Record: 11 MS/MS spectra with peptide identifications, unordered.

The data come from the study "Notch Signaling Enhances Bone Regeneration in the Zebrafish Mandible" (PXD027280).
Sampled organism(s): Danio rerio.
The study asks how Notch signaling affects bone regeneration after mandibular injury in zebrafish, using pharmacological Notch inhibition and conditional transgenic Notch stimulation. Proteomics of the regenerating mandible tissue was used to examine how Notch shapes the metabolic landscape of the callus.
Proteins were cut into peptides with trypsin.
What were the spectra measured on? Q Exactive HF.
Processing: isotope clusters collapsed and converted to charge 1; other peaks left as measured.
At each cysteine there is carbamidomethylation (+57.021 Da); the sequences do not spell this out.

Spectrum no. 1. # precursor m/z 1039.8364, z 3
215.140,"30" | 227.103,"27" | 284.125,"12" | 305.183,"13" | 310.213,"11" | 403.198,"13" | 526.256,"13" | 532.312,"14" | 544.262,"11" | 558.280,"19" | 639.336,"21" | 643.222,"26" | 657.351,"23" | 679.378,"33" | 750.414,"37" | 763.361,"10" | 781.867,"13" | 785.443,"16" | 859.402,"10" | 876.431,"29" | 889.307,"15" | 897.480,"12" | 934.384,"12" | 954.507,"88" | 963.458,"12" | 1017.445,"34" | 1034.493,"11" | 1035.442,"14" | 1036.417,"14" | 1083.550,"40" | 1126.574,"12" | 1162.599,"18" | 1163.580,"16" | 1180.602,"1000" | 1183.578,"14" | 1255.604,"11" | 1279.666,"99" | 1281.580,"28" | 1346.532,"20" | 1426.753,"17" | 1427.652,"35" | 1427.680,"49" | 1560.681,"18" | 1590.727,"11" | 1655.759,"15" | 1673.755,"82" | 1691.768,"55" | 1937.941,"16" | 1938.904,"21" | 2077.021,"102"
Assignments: 305.18 [y3 +SAK]; 532.31 [y5 +NL]; 679.38 [y6 +F]; 750.41 [y7 +A]; 897.48 [y8 +F]; 954.51 [y9 +G]; 1083.55 [y10 +E]; 1180.60 [y11 +P]; 1279.67 [y12 +V]; 1426.75 [y13 +F]; 215.14 [b2 +LT]; 558.28 [b5 +IDD]; 657.35 [b6 +V]; 785.44 [b7 +K]; 1126.57 [b10 +PED]; 1255.60 [b11 +E]; 1427.65 [b13 +GD]; 1590.73 [b14 +Y]; 1691.77 [b15 +T]; 1162.60 [y11-H2O]; 1163.58 [y11-NH3]; 310.21 [b3-H2O]; 639.34 [b6-H2O]; 1673.76 [b15-H2O]; 227.10 [internal PE]; 284.13 [internal PEG]; 643.22 [internal PEDEGD]
Peptide call: LTIDDVKPEDEGDYTFVPEGFAFNLSAK
Confidence in the match: very high
Lower-ranked matches: none close
Share of listed intensity explained: 78%; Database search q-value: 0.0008; Taxon: Danio rerio; Residues the ladder does not order: L1-T2, I3-D5, P8-D10, G12-D13, N24-L25, S26-K28

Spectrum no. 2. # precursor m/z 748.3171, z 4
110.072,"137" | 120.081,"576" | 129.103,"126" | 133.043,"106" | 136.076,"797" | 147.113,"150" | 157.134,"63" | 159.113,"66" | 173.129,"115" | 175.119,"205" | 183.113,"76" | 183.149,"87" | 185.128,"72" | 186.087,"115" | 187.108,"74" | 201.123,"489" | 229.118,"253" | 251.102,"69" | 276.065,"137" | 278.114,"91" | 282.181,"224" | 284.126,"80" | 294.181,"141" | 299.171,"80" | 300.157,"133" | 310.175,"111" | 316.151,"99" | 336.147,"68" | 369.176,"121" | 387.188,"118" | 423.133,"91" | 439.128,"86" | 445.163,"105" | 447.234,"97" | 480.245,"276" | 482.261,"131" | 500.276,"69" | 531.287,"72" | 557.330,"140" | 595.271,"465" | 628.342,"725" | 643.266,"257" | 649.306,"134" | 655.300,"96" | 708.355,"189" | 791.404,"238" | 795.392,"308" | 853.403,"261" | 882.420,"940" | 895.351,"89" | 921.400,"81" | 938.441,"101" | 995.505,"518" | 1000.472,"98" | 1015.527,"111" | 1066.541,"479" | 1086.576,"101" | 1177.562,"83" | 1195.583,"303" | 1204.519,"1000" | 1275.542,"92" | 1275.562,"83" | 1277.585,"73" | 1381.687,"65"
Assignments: 147.11 [y1 +K]; 310.18 [y2 +Y]; 447.23 [y3 +H]; 921.40 [y6 +CQW]; 1204.52 [y9 +PGE]; 1275.56 [y10 +A]; 643.27 [b5]; 853.40 [b7 +PL]; 1000.47 [b8 +F]; 1275.54 [b10 +CD]; 129.10 [y1-H2O]; 284.13 [internal PGE]; 423.13 [internal FCD]; 439.13 [internal CDY]; 445.16 [internal HFC]; 110.07 [imm H]; 120.08 [imm F]; 133.04 [imm C(cam)]; 136.08 [imm Y]
Peptide call: TPHFCPLFCDYYNAPGECQWHYK
Confidence in the match: high
Lower-ranked matches: none close
Share of listed intensity explained: 33%; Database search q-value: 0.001; Taxon: Danio rerio; Residues the ladder does not order: T1-C5, P6-L7, C9-D10, Y11-N13, P15-E17, C18-W20

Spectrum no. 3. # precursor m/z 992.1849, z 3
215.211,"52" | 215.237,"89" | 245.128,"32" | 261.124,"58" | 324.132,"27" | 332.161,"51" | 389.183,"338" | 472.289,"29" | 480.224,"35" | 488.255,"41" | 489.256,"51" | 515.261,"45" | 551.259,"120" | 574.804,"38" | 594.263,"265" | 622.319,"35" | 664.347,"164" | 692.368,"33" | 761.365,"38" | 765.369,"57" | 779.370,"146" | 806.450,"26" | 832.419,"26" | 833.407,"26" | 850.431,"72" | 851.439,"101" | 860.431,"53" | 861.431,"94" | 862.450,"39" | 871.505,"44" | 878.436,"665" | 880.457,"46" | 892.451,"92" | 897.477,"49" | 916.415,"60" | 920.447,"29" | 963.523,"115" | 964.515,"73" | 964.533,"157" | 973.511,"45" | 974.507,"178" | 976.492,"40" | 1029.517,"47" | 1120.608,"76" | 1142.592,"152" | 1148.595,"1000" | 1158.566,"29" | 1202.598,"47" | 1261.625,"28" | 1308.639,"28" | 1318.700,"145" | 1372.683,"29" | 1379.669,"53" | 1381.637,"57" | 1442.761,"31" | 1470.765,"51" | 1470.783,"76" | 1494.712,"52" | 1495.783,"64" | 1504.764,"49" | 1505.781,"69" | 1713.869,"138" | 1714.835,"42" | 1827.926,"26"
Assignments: 964.52 [y8]; 1148.60 [y10 +PS]; 574.80 [y10 2+]; 1318.70 [y12 +GI]; 1504.76 [y13 +W]; 973.51 [y17 2+]; 594.26 [b5]; 916.42 [b8 +PPQ]; 1029.52 [b9 +L]; 515.26 [b9 2+]; 1142.59 [b10 +I]; 622.32 [b11 2+ +T]; 1470.77 [b13 +QV]; 1713.87 [b15 +WG]; 850.43 [y7-NH3]
Peptide call: (-17.03)-QRNPDPPQLITQVWGIPSPIDTVYTR
Confidence in the match: high
Lower-ranked matches: none close
Share of listed intensity explained: 37%; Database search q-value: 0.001; Taxon: Danio rerio; Residues the ladder does not order: Q1-D5, P6-Q8, Q12-V13, P17-S18, P19-R26

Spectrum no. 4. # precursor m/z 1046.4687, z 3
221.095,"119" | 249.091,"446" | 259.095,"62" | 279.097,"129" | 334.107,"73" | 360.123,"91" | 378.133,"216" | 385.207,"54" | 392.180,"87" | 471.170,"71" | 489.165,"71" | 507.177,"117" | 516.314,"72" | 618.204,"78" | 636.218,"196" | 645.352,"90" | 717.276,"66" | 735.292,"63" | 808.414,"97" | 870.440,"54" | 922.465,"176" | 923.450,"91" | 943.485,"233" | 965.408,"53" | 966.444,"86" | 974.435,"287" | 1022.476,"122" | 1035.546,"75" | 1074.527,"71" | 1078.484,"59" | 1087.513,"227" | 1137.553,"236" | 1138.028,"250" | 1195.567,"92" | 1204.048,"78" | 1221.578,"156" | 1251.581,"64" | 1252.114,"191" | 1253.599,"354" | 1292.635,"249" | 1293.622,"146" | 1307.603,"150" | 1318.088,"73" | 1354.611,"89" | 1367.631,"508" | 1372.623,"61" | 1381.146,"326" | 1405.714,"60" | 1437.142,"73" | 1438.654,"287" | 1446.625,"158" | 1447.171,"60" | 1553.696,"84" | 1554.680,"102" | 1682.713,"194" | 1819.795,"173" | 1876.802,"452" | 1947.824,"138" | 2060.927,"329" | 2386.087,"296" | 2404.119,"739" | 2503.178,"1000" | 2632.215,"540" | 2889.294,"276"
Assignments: 516.31 [y4]; 645.35 [y5 +E]; 808.41 [y6 +Y]; 922.47 [y7 +N]; 1035.55 [y8 +I]; 1195.57 [y9 +C]; 1137.55 [y20 2+]; 1251.58 [y22 2+ +VE]; 2889.29 [y25 +EEE]; 249.09 [b2 +M(+15.99)T]; 378.13 [b3 +E]; 507.18 [b4 +E]; 636.22 [b5 +E]; 735.29 [b6 +V]; 965.41 [y17-NH3 2+]; 2386.09 [y21-NH3]; 1307.60 [y23-NH3 2+]; 360.12 [b3-H2O]; 489.17 [b4-H2O]; 618.20 [b5-H2O]; 717.28 [b6-H2O]; 1438.65 [b13-H2O]; 1682.71 [b15-H2O]; 221.10 [a2]
Peptide call: M(+15.99)TEEEVETLLAGHEDANGCINYEELVR
Confidence in the match: high
Lower-ranked matches: none close
Share of listed intensity explained: 31%; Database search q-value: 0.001; Residues the ladder does not order: M1-T2, T8-G18, E24-R27

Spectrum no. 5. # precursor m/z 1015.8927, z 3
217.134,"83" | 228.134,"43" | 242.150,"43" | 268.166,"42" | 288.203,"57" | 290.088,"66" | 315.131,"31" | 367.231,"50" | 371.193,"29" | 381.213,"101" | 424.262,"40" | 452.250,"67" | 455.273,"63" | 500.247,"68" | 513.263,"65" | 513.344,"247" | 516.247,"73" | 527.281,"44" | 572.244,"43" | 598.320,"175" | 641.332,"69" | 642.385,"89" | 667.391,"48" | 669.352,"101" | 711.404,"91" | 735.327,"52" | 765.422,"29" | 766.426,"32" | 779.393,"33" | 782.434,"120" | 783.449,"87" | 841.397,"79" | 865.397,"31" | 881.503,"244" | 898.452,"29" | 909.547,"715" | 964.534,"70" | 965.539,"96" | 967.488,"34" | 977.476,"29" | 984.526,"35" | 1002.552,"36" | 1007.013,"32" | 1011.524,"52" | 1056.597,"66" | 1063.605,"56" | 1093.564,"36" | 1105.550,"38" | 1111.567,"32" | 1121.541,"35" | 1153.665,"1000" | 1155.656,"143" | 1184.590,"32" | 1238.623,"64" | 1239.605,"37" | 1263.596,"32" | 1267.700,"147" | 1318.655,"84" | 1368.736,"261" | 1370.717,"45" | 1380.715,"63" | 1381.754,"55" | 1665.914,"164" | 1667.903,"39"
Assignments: 513.34 [y5]; 642.39 [y6 +E]; 909.55 [y9 +PAV]; 455.27 [y9 2+]; 1056.60 [y10 +F]; 1153.67 [y11 +P]; 1267.70 [y12 +N]; 1368.74 [y13 +T]; 1665.91 [y16 +PTV]; 242.15 [b3 +ALG]; 371.19 [b4 +E]; 598.32 [b6 +QV]; 711.40 [b7 +L]; 782.43 [b8 +A]; 881.50 [b9 +V]; 765.42 [b8-NH3]; 964.53 [b10-H2O]; 965.54 [b10-NH3]; 1063.61 [b11-H2O]; 228.13 [internal QV]; 268.17 [internal PAV]; 315.13 [internal GEQ]; 367.23 [internal PAVV]; 641.33 [internal PFPAVE]
Peptide call: ALGEQVLAVTVGNQPTVTNPFPAVEPAVVK
Confidence in the match: high
Lower-ranked matches: none close
Share of listed intensity explained: 65%; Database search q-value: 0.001; Taxon: Danio rerio; Residues the ladder does not order: A1-G3, Q5-V6, T10-Q14, P15-V17, P22-V24, P26-K30

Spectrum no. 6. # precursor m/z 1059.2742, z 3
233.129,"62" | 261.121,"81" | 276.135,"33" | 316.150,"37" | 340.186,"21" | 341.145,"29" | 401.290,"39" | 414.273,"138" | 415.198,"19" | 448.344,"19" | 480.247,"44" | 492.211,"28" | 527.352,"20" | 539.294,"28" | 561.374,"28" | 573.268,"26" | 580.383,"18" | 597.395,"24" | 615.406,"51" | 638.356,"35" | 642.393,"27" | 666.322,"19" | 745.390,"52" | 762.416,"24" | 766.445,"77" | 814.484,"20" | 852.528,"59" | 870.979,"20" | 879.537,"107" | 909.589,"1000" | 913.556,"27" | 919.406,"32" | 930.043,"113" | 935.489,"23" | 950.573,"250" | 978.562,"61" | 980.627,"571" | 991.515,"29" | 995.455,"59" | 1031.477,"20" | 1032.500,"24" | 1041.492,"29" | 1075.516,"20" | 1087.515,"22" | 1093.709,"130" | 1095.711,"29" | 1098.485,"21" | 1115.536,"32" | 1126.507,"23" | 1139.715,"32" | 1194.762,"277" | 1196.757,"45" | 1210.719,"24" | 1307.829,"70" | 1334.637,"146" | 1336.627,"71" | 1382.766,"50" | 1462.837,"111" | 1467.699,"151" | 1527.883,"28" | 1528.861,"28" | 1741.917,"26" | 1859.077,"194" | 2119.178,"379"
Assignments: 401.29 [y3 +LIR]; 909.59 [y8]; 980.63 [y9 +A]; 1093.71 [y10 +L]; 1194.76 [y11 +T]; 1307.83 [y12 +L]; 766.45 [b7]; 879.54 [b8 +I]; 950.57 [b9 +A]; 1382.77 [b13]; 870.98 [b17 2+]; 991.52 [b19 2+ +QL]; 762.42 [b15-NH3 2+]; 340.19 [internal PEI]; 638.36 [internal PEIAQV]
Peptide call: KPEIAQVIAPYTATGAEQLTLAPGQLILIR
Confidence in the match: high
Lower-ranked matches: none close
Share of listed intensity explained: 51%; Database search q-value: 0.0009; Taxon: Danio rerio; Residues the ladder does not order: K1-V7, P10-A13, T14-E17, P23-I27, L28-R30

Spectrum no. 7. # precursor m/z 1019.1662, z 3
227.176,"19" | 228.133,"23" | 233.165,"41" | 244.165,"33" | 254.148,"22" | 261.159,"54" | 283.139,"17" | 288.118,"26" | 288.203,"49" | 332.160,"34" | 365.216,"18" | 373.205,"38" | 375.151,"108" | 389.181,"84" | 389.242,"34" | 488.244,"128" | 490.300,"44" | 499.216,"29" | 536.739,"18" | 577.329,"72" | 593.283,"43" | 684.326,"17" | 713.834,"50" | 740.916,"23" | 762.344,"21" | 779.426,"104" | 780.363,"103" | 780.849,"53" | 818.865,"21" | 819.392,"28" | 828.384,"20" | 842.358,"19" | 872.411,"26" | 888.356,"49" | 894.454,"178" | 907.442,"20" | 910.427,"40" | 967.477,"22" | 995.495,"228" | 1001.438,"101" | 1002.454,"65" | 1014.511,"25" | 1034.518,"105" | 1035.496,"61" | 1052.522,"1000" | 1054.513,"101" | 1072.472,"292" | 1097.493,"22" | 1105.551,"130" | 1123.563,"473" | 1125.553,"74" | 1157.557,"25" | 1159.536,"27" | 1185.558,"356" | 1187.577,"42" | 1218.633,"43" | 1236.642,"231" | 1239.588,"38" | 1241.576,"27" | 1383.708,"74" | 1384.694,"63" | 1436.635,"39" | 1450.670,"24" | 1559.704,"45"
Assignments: 288.20 [y2 +IR]; 490.30 [y4 +TT]; 577.33 [y5 +S]; 779.43 [y7 +TT]; 894.45 [y8 +D]; 995.50 [y9 +T]; 1052.52 [y10 +G]; 1123.56 [y11 +A]; 1236.64 [y12 +L]; 1383.71 [y13 +F]; 888.36 [b8]; 1001.44 [b9 +L]; 1072.47 [b10 +A]; 536.74 [b10 2+]; 1185.56 [b11 +I]; 593.28 [b11 2+]; 1559.70 [b15]; 780.36 [b15 2+]; 910.43 [b17 2+ +LF]; 1034.52 [y10-H2O]; 1035.50 [y10-NH3]; 1105.55 [y11-H2O]; 1218.63 [y12-H2O]; 713.83 [b14-H2O 2+]; 828.38 [b16-NH3 2+]; 1157.56 [a11]; 228.13 [internal NL]; 233.17 [internal LF-CO]; 261.16 [internal LF]; 288.12 [internal TAD]; 375.15 [internal STAD]
Peptide call: DSTFHEGNLAISTADLFLAGTDTTSTTIR
Confidence in the match: very high
Lower-ranked matches: none close
Share of listed intensity explained: 77%; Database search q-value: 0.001; Taxon: Danio rerio; Residues the ladder does not order: D1-N8, S12-D15, I28-R29

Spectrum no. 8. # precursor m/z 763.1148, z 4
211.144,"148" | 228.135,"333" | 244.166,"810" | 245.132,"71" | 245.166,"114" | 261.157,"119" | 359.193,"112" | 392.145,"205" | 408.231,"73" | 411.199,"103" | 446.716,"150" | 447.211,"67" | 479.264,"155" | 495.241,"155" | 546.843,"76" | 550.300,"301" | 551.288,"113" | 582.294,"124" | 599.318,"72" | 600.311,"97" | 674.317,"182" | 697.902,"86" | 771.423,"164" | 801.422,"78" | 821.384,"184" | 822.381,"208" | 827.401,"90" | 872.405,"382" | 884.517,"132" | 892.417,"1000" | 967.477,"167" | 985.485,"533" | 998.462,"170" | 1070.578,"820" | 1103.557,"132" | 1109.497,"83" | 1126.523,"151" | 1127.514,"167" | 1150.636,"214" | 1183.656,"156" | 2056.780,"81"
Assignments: 261.16 [y2 +NK]; 408.23 [y3 +F]; 479.26 [y4 +A]; 550.30 [y5 +A]; 998.46 [y9]; 1126.52 [y10 +Q]; 872.41 [b8]; 985.49 [b9 +L]; 447.21 [y8-H2O 2+]; 1109.50 [y10-NH3]; 967.48 [b9-H2O]; 392.15 [internal FED]
Peptide call: VGTDQLEELITAFEDYVQSM(+15.99)DVAAFNK
Confidence in the match: high
Lower-ranked matches: none close
Share of listed intensity explained: 28%; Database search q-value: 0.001; Taxon: Danio rerio; Residues the ladder does not order: V1-E8, I10-V17, S19-V22, N26-K27

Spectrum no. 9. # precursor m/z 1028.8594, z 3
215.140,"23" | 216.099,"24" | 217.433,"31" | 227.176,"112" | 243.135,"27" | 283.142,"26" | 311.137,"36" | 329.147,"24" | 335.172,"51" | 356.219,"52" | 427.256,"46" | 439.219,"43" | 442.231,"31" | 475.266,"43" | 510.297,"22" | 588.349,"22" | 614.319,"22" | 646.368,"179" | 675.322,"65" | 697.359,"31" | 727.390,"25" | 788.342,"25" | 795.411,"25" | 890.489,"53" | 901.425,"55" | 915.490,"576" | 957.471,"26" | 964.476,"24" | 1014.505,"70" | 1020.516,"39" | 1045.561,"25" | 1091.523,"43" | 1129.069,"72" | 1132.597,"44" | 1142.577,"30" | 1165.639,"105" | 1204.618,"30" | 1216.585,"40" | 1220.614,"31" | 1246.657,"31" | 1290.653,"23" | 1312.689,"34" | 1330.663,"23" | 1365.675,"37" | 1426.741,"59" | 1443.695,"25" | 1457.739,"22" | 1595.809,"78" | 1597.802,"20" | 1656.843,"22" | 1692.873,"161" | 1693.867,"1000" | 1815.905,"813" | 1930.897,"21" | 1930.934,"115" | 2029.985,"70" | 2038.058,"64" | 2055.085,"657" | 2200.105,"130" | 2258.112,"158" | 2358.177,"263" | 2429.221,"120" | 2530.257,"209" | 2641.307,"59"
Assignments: 475.27 [y4]; 588.35 [y5 +I]; 915.49 [y8 +PTE]; 1165.64 [y10 +HL]; 1312.69 [y11 +F]; 1426.74 [y12 +N]; 795.41 [y13 2+ +Y]; 1815.91 [y15 +PE]; 1930.93 [y16 +D]; 2029.99 [y17 +V]; 2200.11 [y19 +GI]; 1129.07 [y20 2+ +G]; 2358.18 [y21 +T]; 2429.22 [y22 +A]; 2530.26 [y23 +T]; 227.18 [b2 +LL]; 356.22 [b3 +E]; 427.26 [b4 +A]; 2641.31 [y24-NH3]; 215.14 [internal LE-CO]; 216.10 [internal TGG]; 243.14 [internal LE]; 311.14 [internal EAQ-H2O]; 329.15 [internal EAQ]; 442.23 [internal LEAQ]; 788.34 [internal PEYNFH]
Peptide call: LLEAQTATGGIVDPEYNFHLPTEIATQR
Confidence in the match: very high
Lower-ranked matches: none close
Share of listed intensity explained: 48%; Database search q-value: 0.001; Taxon: Danio rerio; Residues the ladder does not order: G10-I11, P14-E15, H19-L20, P21-E23, A25-R28

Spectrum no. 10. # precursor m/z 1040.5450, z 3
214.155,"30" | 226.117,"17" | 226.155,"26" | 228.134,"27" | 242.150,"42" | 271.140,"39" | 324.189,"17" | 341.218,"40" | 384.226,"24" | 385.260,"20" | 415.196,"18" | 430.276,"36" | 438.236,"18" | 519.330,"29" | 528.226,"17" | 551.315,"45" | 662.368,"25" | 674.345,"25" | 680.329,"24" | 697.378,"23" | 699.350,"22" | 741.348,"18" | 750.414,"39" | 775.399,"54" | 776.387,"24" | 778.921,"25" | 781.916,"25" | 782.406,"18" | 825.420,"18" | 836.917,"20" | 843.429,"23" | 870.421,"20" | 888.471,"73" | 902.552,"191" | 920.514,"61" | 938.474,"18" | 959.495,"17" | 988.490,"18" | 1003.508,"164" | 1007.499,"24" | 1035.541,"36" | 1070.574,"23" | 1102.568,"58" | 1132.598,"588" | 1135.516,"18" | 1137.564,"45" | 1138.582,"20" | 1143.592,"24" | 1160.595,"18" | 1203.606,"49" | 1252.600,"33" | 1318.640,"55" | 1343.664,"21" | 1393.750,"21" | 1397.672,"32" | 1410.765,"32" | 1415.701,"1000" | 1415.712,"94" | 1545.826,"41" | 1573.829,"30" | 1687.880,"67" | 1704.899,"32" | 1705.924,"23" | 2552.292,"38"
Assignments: 430.28 [y4]; 674.35 [y6 +ED]; 775.40 [y7 +T]; 888.47 [y8 +L]; 1003.51 [y9 +D]; 1102.57 [y10 +V]; 1203.61 [y11 +T]; 1318.64 [y12 +D]; 1415.70 [y13 +P]; 2552.29 [y23]; 242.15 [b2 +QL]; 341.22 [b3 +V]; 1704.90 [b15]; 1397.67 [y13-H2O]; 699.35 [y13-H2O 2+]; 324.19 [b3-NH3]; 438.24 [b4-NH3]; 551.32 [b5-NH3]; 662.37 [b12-H2O 2+]; 1410.77 [b13-H2O]; 1573.83 [b14-H2O]; 1687.88 [b15-NH3]; 214.16 [a2]; 228.13 [internal NL]; 528.23 [internal PDTVD]
Peptide call: QLVNLPLLHDPTSYIPDTVDLTEDALAR
Confidence in the match: high
Lower-ranked matches: none close
Share of listed intensity explained: 53%; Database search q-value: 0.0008; Taxon: Danio rerio; Residues the ladder does not order: Q1-L2, N4-L5, P6-I15, E23-D24, A25-R28

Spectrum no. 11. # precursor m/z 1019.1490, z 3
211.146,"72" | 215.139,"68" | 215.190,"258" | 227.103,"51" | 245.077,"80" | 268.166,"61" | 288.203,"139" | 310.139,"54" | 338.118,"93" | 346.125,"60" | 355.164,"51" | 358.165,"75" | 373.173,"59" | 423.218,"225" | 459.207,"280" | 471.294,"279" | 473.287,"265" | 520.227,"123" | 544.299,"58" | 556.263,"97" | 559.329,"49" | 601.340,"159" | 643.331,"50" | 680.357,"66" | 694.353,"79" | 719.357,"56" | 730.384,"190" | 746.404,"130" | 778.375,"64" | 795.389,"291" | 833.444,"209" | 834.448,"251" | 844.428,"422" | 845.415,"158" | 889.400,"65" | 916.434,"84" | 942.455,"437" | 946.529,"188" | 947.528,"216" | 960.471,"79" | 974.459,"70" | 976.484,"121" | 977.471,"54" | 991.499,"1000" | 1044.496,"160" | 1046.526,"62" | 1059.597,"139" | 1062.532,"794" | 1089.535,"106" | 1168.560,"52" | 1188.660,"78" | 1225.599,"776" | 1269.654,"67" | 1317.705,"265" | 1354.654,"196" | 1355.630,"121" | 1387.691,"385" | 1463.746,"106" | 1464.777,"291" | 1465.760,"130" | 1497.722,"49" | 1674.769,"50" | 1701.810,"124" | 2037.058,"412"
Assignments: 288.20 [y2 +LR]; 473.29 [y4 +GQ]; 601.34 [y5 +Q]; 730.38 [y6 +E]; 844.43 [y7 +N]; 991.50 [y8 +F]; 1062.53 [y9 +A]; 1225.60 [y10 +Y]; 1354.65 [y11 +E]; 373.17 [b3 +KDE]; 680.36 [b6 +PPL]; 795.39 [b7 +D]; 942.46 [b8 +F]; 1168.56 [b10 +PE]; 1497.72 [b13 +TLD]; 1701.81 [b15 +GF]; 974.46 [y8-NH3]; 227.10 [b2-NH3]; 355.16 [b3-H2O]; 778.38 [b7-NH3]; 211.15 [internal PL]; 215.14 [internal TL]; 245.08 [internal DE]; 459.21 [internal ETLD]; 556.26 [internal PETLD]
Peptide call: KDEPPLDFPETLDGFEYAFNEQGQLR
Confidence in the match: very high
Lower-ranked matches: none close
Share of listed intensity explained: 52%; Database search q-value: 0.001; Taxon: Danio rerio; Residues the ladder does not order: K1-E3, P4-L6, P9-E10, T11-D13, G14-F15, G23-Q24, L25-R26